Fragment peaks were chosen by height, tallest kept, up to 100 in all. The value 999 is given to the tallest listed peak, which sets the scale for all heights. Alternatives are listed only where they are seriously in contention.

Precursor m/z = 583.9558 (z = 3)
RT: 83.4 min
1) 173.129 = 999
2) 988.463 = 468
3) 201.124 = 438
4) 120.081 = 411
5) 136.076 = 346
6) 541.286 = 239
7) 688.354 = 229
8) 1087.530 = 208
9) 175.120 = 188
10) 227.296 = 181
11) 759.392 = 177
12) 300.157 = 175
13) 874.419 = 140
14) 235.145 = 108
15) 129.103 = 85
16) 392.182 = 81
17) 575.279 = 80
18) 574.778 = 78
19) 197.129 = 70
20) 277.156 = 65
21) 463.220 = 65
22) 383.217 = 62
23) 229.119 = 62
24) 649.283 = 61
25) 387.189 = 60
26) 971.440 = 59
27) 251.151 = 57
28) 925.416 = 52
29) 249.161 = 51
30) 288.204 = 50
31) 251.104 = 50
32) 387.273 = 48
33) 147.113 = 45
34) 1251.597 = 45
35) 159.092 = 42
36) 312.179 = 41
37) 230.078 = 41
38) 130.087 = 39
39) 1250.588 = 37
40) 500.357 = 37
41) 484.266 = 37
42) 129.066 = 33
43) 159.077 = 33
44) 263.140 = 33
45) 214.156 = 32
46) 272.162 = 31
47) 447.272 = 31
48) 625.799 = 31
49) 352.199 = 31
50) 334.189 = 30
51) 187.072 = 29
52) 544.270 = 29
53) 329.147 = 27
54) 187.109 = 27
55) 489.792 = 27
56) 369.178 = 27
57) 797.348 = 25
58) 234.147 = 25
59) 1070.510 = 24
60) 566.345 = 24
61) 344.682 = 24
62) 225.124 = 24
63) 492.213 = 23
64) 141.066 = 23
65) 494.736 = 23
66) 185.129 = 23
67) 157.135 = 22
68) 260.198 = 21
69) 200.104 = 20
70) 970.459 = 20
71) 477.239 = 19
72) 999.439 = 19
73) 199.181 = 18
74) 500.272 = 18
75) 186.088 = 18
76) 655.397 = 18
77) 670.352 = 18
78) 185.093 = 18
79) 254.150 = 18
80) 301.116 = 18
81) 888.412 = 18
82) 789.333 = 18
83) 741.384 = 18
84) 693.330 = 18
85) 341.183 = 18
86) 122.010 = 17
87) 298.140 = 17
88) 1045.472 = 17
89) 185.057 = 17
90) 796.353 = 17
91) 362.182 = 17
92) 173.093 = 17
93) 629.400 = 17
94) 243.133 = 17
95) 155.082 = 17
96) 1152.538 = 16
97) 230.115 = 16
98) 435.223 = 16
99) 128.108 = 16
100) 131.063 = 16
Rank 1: SLADLYVNDAFGTAHR (near certain, 99%)
Modifications: none
Molecular formula: C77H116N22O25
Calculated mass: 1748.8482 Da
Precursor error: -1.5 ppm
Explained intensity: 76%
Peptide ends: one end was not made by the enzyme
Residues the ladder does not order: S1-L2
Fragment assignments: F immonium at 120.081, Y immonium at 136.076, int GT-H2O at 141.066, int TA-H2O at 155.082, int LA-CO at 157.135, int GT at 159.077, int TA at 173.093, a(2)+ at 173.129, y(1)+ at 175.120, int LA at 185.129, int AD at 187.072, b(2)+ at 201.124, int DL at 229.119, int ND at 230.078, int GTA at 230.115, int YV-CO at 235.145, int LY-CO at 249.161, b(3)-H2O+ at 254.150, int YV at 263.140, b(3)+ at 272.162, int LY at 277.156, int LAD at 300.157, int NDA at 301.116, y(2)+ at 312.179, int VND at 329.147, y(6)++ at 344.682, b(4)-H2O+ at 369.178, y(3)+ at 383.217, b(4)+ at 387.189, int DLY at 392.182, int ADLY at 463.220, y(4)+ at 484.266, int YVND at 492.213, y(9)++ at 494.736, b(5)+ at 500.272, y(5)+ at 541.286, y(10)++ at 544.270, y(11)++ at 625.799, y(6)+ at 688.354, y(7)-H2O+ at 741.384, y(7)+ at 759.392, y(8)+ at 874.419, y(9)-H2O+ at 970.459, y(9)-NH3+ at 971.440, y(9)+ at 988.463, y(10)-NH3+ at 1070.510, y(10)+ at 1087.530, y(11)+ at 1250.588, y(11)+ 13C at 1251.597

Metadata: Material from Arabidopsis thaliana was analysed. Sample details: strain: Col-0; material: seedlings, 7-day-old; extract: streptavidin pull-down of biotinylated proteins, on-bead trypsin digest. Protease for the digest: trypsin. Fragmentation by HCD; spectra measured on Orbitrap Exploris 480.